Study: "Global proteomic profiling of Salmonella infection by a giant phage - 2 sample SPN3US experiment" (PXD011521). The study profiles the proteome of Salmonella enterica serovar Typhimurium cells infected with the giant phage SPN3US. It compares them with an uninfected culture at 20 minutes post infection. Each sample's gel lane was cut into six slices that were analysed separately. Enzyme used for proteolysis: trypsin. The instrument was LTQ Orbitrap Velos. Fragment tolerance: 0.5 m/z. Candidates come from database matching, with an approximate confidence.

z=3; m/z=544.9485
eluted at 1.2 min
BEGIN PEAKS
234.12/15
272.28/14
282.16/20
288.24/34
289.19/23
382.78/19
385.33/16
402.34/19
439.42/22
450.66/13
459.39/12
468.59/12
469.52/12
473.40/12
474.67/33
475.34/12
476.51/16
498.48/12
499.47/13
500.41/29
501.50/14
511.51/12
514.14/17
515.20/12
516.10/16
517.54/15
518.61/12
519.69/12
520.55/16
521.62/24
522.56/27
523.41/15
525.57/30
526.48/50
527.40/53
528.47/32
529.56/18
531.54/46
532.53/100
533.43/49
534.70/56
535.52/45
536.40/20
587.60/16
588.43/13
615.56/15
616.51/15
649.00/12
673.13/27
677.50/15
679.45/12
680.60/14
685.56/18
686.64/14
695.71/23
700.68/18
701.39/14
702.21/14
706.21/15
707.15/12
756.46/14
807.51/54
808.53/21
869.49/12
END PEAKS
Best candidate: GNASEILALSGM[Oxidation]ALGGR (high, 99%)
Calculated monoisotopic mass: 1631.8301 Da
Explained intensity: 19%
Cleavages seen: 10 of 16
Measured neutral mass: 1631.824 Da
Identified fragments: 531.54 (y_11++), 474.67 (y_10++), 673.13 (b_14++), 439.42 (y_9++), 402.34 (y_4+), 382.78 (y_8++), 685.56 (b_7+), 677.50 (y_7+), 701.39 (b_15++), 756.46 (b_8+), 459.39 (b_5+), 473.40 (y_5+), 869.49 (b_9+)